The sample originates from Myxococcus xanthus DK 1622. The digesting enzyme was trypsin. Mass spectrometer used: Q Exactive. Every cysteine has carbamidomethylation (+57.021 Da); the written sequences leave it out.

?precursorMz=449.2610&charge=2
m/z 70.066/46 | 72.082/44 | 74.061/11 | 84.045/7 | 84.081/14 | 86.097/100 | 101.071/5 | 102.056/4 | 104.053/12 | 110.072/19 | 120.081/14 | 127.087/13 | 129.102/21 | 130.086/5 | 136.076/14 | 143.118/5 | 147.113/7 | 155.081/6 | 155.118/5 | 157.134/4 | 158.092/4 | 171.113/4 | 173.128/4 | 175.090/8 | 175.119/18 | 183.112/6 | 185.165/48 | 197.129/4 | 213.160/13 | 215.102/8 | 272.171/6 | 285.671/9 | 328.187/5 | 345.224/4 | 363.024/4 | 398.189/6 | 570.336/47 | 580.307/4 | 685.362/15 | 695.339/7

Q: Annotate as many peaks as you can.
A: y_1 175.119 | y_3 345.224 | y_5 570.336 | y_5 2+ 285.671 | y_6 685.362 | b_2 213.160 | b_3 328.187 | y_1-NH3 158.092 | a_2 185.165 | internal LG-CO 143.118 | internal LG 171.113 | internal VD 215.102 | imm P 70.066 | imm V 72.082 | imm Q-NH3 84.045 | imm L/I 86.097 | imm Q 101.071

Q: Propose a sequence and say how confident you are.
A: LVDPQLGR, 98%

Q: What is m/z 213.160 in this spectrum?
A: The peak at m/z 213.160 comes from b_2, that is, the first 2 residues (LV), charge 1+.